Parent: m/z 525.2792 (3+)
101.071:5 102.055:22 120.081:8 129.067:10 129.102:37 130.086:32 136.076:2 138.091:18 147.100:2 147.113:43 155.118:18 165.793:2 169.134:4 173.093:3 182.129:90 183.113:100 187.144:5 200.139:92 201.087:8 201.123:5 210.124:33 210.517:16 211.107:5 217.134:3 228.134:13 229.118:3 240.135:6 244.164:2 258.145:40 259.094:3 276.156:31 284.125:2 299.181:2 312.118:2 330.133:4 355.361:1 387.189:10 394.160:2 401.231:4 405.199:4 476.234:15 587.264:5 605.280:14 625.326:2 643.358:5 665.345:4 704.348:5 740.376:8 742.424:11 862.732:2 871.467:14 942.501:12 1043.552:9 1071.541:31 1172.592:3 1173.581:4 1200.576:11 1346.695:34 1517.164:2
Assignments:
- a2, 200.139
- y1, 147.113
- y2-H2O, 258.145
- y1-H2O, 129.102
- y11, 1346.695
- b2-H2O, 210.124
- y1-NH3, 130.086
- y2, 276.156
- Imm-E, 102.055
- y4, 476.234
- y5, 605.280
- b2, 228.134
- internal-PFRELV, 742.424
- y3-H2O, 387.189
- Imm-F, 120.081
- b6-NH3, 740.376
- internal-EA, 201.087
- y6, 704.348
- b2-NH3, 211.107
- a1, 101.071
- internal-PFREL, 643.358
- y5-H2O, 587.264
- internal-VE-CO, 201.123
- y11-NH3 2+, 665.345
- y3, 405.199
- internal-PFR, 401.231
- internal-EAE, 330.133
- internal-EA-CO, 173.093
- internal-EE, 259.094
- internal-VE, 229.118
- internal-EAE-H2O, 312.118
- y10 2+, 625.326
Best candidate: QVPFRELVEAEEK
Confidence: very strong
Calculated monoisotopic mass: 1572.8148 Da | Backbone bonds with an ion: 8 of 12 | Protein's organism: Bacillus subtilis | Observed mass: 1572.816 Da | Stretches of unproven order: Q1-V2, F4-L7

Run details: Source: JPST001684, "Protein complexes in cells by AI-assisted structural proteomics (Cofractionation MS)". The analysed material came from Bacillus subtilis subsp. subtilis str. 168. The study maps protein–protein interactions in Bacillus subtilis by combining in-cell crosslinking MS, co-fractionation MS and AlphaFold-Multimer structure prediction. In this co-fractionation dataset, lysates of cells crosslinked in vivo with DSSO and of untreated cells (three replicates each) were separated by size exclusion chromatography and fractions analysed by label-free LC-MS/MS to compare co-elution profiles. Experimental condition: strain: 168. Protease for the digest: trypsin. The peptides were measured on Q Exactive.